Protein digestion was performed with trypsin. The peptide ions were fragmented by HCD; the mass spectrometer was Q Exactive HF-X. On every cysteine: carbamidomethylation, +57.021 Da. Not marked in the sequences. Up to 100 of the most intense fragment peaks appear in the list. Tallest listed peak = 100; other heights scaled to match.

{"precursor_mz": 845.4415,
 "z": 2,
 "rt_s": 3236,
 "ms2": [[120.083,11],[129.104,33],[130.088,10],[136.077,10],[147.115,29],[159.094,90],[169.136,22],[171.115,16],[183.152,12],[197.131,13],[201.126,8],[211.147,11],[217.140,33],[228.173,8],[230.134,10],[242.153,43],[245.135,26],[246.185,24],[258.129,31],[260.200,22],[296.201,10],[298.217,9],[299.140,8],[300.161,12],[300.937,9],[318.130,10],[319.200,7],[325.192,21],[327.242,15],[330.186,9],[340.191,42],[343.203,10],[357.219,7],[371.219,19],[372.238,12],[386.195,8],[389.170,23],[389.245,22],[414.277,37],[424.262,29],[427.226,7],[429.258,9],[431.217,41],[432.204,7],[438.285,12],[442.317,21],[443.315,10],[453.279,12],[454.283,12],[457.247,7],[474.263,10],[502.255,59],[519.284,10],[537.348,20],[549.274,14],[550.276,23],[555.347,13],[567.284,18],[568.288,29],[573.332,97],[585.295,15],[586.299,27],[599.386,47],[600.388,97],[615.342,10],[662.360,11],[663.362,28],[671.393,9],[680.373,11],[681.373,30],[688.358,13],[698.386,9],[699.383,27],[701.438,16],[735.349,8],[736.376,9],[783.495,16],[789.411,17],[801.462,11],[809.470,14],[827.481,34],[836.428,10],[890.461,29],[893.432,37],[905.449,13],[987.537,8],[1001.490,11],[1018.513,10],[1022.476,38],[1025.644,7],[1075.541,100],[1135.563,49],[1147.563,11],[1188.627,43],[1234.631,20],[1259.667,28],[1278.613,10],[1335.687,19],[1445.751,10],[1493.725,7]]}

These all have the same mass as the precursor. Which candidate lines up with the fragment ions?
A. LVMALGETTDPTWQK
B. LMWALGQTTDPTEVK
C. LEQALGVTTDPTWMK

B, sequence LMWALGQTTDPTEVK.

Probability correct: 99%
Marked peaks: y1 at 147.115, y2 at 246.185, y5 at 573.332, y6 at 688.358, y7 at 789.411, y8 at 890.461, y9 at 1018.513, y10 at 1075.541, y11 at 1188.627, y12 at 1259.667, y13 at 1445.751, b2 at 245.135, b3 at 431.217, b4 at 502.255, b5 at 615.342, y1-H2O at 129.104, y1-NH3 at 130.088, y2-H2O at 228.173, y3-H2O at 357.219, y9-NH3 at 1001.490, y11-NH3 2+ at 586.299, a2 at 217.140, a4 at 474.263, p-H2O 2+ at 836.428, internal-ALG at 242.153, internal-MWA at 389.170, internal-PTEV at 427.226, Imm-W at 159.094